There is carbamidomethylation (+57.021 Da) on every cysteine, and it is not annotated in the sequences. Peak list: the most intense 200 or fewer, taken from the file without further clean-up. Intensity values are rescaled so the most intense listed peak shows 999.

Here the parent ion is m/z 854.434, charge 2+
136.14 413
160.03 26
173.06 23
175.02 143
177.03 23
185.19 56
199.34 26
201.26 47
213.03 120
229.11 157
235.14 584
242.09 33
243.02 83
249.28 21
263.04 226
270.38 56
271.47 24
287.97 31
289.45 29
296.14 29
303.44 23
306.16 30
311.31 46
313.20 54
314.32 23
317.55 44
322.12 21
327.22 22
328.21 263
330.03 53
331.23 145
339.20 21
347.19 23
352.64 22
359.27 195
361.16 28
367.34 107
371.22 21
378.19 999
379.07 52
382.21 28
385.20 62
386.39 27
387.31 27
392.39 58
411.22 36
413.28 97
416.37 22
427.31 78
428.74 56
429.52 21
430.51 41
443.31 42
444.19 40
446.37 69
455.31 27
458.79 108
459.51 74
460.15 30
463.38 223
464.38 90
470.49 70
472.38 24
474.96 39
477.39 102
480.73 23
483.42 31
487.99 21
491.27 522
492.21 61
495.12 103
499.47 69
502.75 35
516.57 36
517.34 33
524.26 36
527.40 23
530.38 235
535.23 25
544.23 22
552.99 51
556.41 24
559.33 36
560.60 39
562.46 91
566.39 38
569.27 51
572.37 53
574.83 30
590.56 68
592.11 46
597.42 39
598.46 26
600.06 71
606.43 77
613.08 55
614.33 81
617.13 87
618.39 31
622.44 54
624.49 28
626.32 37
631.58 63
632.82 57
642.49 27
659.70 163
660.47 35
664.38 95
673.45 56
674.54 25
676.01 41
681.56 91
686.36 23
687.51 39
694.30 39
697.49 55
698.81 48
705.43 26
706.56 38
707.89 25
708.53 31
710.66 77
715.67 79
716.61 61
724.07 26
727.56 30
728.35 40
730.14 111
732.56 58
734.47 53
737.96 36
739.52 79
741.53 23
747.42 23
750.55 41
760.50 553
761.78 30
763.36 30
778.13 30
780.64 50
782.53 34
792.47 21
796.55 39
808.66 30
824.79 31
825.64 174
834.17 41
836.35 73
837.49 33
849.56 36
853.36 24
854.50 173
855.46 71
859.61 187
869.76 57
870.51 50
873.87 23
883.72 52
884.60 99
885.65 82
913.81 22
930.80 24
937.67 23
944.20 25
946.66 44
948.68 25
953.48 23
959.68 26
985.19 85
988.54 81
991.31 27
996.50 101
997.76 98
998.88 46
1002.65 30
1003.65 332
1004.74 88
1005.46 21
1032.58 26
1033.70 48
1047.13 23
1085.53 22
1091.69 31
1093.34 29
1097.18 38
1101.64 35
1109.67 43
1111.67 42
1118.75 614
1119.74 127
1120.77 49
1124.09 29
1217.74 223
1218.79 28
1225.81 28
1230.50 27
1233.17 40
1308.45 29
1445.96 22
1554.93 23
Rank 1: YVDLVDGSVTEAQGVR
Reliability: near certain
Formula: C73H118N20O27 | Intensity explained: 40% | Order not fixed by the main ion series: Y1-V2, A12-Q13, G14-V15
Peaks accounted for:
| m/z | ion |
|---|---|
| 175.02 | y1 |
| 331.23 | y3 |
| 530.38 | y5 |
| 659.70 | y6 |
| 760.50 | y7 |
| 859.61 | y8 |
| 946.66 | y9 |
| 1003.65 | y10 |
| 1118.75 | y11 |
| 1217.74 | y12 |
| 263.04 | b2 |
| 378.19 | b3 |
| 491.27 | b4 |
| 705.43 | b6 |
| 849.56 | b8 |
| 948.68 | b9 |
| 572.37 | b5-H2O |
| 235.14 | a2 |
| 463.38 | a4 |
| 562.46 | a5 |
| 734.47 | a7 |
| 379.07 | b3 13C |
| 492.21 | b4 13C |
| 1004.74 | y10 13C |
| 1119.74 | y11 13C |
| 1218.79 | y12 13C |

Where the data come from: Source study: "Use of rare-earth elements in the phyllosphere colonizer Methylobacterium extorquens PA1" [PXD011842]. Sample origin: Methylorubrum extorquens PA1. Recorded for this sample: strain: PA1; material: bacterial cells. Proteolysis was carried out with trypsin. The instrument in this experiment was Orbitrap Fusion; ions were fragmented by HCD. Low-resolution MS/MS; allow 0.5 m/z on fragment masses.